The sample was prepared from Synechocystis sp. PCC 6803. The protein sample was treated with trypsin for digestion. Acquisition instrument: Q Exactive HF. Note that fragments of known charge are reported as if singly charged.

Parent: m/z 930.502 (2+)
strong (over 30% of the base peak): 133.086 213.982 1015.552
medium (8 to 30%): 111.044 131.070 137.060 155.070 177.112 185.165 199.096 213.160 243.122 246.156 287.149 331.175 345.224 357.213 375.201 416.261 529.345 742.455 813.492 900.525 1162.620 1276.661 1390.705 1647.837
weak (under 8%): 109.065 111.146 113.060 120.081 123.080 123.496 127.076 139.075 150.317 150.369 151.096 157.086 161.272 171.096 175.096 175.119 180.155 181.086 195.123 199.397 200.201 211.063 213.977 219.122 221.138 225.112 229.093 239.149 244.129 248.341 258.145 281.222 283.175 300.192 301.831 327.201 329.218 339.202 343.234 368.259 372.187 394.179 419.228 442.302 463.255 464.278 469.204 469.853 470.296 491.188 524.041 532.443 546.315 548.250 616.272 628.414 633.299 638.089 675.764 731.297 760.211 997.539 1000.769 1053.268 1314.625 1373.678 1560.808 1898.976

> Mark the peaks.
120.081 (immonium F) | 175.119 (y1) | 185.165 (a2) | 213.160 (b2) | 229.093 (internal-NN) | 246.156 (y2) | 258.145 (internal-ISG) | 300.192 (b3) | 327.201 (internal-NVL) | 329.218 (a4) | 339.202 (b4-18) | 345.224 (y3) | 357.213 (b4) | 372.187 (internal-SGLN) | 416.261 (y4) | 442.302 (a5) | 470.296 (b5) | 491.188 (internal-NNFD) | 529.345 (y5) | 628.414 (y6) | 742.455 (y7) | 813.492 (y8) | 900.525 (y9) | 997.539 (y10-18) | 1015.552 (y10) | 1162.620 (y11) | 1276.661 (y12) | 1314.625 (b13-17) | 1373.678 (y13-17) | 1390.705 (y13) | 1560.808 (y15) | 1647.837 (y16)

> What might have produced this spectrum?
VISGLNNFDSANVLAVAR 99%

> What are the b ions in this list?
b2, b3, b4 and b5.

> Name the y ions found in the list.
y1, y2, y3, y4, y5, y6, y7, y8, y9, y10, y11, y12, y13, y15 and y16.

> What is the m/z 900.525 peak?
The peak at m/z 900.525 is y9: the last 9 residues (SANVLAVAR), charge 1+.

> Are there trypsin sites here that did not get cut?
It has none.